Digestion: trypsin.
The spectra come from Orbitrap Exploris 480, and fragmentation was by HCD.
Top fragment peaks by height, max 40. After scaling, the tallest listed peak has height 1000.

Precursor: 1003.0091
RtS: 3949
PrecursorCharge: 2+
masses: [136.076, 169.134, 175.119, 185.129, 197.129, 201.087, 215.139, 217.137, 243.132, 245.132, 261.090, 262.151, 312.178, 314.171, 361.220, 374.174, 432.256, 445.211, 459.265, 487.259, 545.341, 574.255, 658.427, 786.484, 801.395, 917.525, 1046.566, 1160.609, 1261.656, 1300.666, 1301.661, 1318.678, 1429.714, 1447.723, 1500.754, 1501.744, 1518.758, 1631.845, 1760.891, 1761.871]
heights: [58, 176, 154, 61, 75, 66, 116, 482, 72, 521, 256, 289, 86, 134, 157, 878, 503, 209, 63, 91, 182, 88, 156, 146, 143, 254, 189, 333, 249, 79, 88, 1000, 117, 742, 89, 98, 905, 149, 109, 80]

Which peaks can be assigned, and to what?
y1 at 175.119, y2 at 262.151, y3 at 361.220, y4 at 432.256, y5 at 545.341, y6 at 658.427, y7 at 786.484, y8 at 917.525, y9 at 1046.566, y10 at 1160.609, y11 at 1261.656, y12 at 1318.678, y13 at 1447.723, y14 at 1518.758, y15 at 1631.845, y16 at 1760.891, b2 at 245.132, b3 at 374.174, b4 at 487.259, y12-H2O at 1300.666, y12-NH3 at 1301.661, y13-H2O at 1429.714, y14-H2O at 1500.754, y14-NH3 at 1501.744, a2 at 217.137, a4 at 459.265, int. IA at 185.129, int. AE at 201.087, int. EI-CO at 215.139, int. EI at 243.132, int. ME at 261.090, int. EIA at 314.171, int. MEIA at 445.211

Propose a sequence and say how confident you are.
* IMEIAEGTNEMQLIAVSR (high)

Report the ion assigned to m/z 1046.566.
Assignment for m/z 1046.566: y9, i.e. the last 9 residues (EMQLIAVSR), charge 1+.

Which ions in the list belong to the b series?
b2, b3 and b4.

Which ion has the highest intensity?
m/z 1318.678, ion y12, the last 12 residues (GTNEMQLIAVSR), charge 1+.

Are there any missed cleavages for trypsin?
None present.